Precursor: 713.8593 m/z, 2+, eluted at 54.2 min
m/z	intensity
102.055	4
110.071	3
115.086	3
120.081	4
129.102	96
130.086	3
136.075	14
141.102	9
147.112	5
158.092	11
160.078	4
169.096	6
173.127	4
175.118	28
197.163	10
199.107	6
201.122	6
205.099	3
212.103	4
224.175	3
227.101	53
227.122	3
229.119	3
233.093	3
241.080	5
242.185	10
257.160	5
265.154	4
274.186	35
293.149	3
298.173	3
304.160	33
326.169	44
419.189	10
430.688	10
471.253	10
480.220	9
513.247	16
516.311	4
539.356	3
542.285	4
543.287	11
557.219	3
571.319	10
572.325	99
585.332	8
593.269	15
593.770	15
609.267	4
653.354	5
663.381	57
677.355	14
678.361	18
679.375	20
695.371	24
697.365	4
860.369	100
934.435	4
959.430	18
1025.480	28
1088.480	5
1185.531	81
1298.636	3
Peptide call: KIPEVPQTDDER
Match probability: 0.99
Bond coverage: 7 of 11
Protein: Oligomycin resistance ATP-dependent permease YOR1 (YOR1, P53049)
Position in protein: 94-105
Taxon: Saccharomyces cerevisiae
Observed mass: 1425.704 Da
Order taken from the database: K1-I2, P6-D9
Fragment assignments:
- 175.118: y1 +R
- 304.160: y2 +E
- 419.189: y3 +D
- 860.369: y7
- 430.688: y7 2+
- 959.430: y8 +V
- 480.220: y8 2+
- 1088.480: y9 +E
- 1185.531: y10 +P
- 593.269: y10 2+
- 242.185: b2 +KI
- 158.092: y1-NH3
- 224.175: b2-H2O
- 326.169: PEV internal
- 557.219: PQTDD internal
- 102.055: imm(E)
- 593.770: y10 2+ isotope

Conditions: The sample originates from Saccharomyces cerevisiae. Sample details: material: whole cell lysate, affinity pulldown eluate; medium: YPD; time: mid-exponential phase. Enzymatic digestion was performed using trypsin. Instrument used: Q Exactive.